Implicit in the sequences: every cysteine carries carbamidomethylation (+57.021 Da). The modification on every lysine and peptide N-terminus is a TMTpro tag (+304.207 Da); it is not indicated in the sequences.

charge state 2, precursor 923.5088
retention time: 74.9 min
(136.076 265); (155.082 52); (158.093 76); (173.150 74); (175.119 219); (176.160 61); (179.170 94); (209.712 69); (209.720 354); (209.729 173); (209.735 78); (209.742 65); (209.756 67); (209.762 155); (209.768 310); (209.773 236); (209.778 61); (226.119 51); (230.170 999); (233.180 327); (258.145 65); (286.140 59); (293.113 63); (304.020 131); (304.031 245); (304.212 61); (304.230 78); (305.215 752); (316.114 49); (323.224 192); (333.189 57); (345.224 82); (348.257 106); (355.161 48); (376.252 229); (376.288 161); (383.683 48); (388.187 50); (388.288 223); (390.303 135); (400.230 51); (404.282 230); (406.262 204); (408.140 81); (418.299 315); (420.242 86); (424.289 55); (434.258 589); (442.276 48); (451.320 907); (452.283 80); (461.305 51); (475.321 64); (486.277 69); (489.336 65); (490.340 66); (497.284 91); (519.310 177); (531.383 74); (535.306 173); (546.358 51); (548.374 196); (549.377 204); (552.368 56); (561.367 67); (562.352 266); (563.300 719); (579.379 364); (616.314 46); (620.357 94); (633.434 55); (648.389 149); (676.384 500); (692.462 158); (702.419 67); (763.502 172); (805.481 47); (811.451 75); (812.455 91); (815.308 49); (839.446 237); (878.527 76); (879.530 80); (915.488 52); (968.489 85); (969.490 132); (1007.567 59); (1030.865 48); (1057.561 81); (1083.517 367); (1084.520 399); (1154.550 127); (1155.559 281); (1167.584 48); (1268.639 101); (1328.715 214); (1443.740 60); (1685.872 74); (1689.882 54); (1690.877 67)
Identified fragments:
y1 +K 451.320
y2 +Q 579.379
y3 +I 692.462
y4 +A 763.502
y5 +D 878.527
y6 +E 1007.567
b1 +E 434.258
b2 +E 563.300
b3 +L 676.384
b4 +Y 839.446
b5 +E 968.489
b6 +D 1083.517
b7 +A 1154.550
y2-H2O 561.367
y2-NH3 562.352
a1 406.262
a2 535.306
a3 648.389
a4 811.451
int EDA 316.114
int YED 408.140
Imm-Y 136.076
intact tag 305.215
y5 iso1 879.530
b6 iso1 1084.520
Call: EELYEDAIQK [0.99]
Modifications: only the fixed ones; Elemental formula: C70[13C]14H134N14[15N]4O27; Calculated monoisotopic mass: 1845.0017 Da; Share of listed intensity explained: 43%; Bonds covered: 9 of 9; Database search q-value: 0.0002; Protein: Peroxisomal acyl-coenzyme A oxidase 2 (Acox2, P97562); Position in protein: 74-83; Order taken from the database: none

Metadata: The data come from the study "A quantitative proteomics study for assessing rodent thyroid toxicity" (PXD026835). Sample species: Rattus norvegicus. Sample conditions: strain: Wistar (RjHan:WI), male; material: liver; fraction: 1. Digestion enzyme: trypsin. Data were collected with HCD fragmentation on Q Exactive HF.